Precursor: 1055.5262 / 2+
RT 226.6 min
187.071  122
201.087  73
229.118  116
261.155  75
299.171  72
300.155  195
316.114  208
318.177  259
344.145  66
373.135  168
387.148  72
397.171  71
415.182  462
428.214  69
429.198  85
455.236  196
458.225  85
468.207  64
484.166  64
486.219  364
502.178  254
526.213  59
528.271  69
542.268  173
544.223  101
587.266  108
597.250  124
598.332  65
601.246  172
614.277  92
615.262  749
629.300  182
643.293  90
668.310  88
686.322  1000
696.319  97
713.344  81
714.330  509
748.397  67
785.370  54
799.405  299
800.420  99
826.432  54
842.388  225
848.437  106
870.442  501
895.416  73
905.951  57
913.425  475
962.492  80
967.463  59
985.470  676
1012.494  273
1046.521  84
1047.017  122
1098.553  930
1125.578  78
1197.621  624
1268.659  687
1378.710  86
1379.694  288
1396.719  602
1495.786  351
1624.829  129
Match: ADIDAEVQAVIDAIGSSHGGGK - firm, 99%
Chemical formula: C88H144N26O34
Monoisotopic mass: 2109.0338 Da
Matched intensity: 89%
Marked peaks:
m/z 261.155: y3
m/z 318.177: y4
m/z 455.236: y5
m/z 542.268: y6
m/z 629.300: y7
m/z 686.322: y8
m/z 799.405: y9
m/z 870.442: y10
m/z 985.470: y11
m/z 1098.553: y12
m/z 1197.621: y13
m/z 1268.659: y14
m/z 1396.719: y15
m/z 1495.786: y16
m/z 748.397: y16++
m/z 1624.829: y17
m/z 848.437: y18++
m/z 905.951: y19++
m/z 962.492: y20++
m/z 187.071: b2
m/z 300.155: b3
m/z 415.182: b4
m/z 486.219: b5
m/z 615.262: b6
m/z 714.330: b7
m/z 842.388: b8
m/z 913.425: b9
m/z 1012.494: b10
m/z 1125.578: b11
m/z 668.310: y8-H2O
m/z 967.463: y11-H2O
m/z 1378.710: y15-H2O
m/z 1379.694: y15-NH3
m/z 397.171: b4-H2O
m/z 468.207: b5-H2O
m/z 597.250: b6-H2O
m/z 696.319: b7-H2O
m/z 895.416: b9-H2O
m/z 458.225: a5
m/z 587.266: a6
m/z 1046.521: precursor-H2O++
m/z 1047.017: precursor-NH3++
m/z 201.087: internal-AE
m/z 229.118: internal-DI
m/z 299.171: internal-VQA
m/z 316.114: internal-DAE
m/z 344.145: internal-DID
m/z 428.214: internal-AEVQ
m/z 429.198: internal-IDAE

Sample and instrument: Conditions of this sample: organism: Synechococcus; treatment: cyanophage infection. Cleavage enzyme: trypsin. Acquired on Q Exactive with HCD.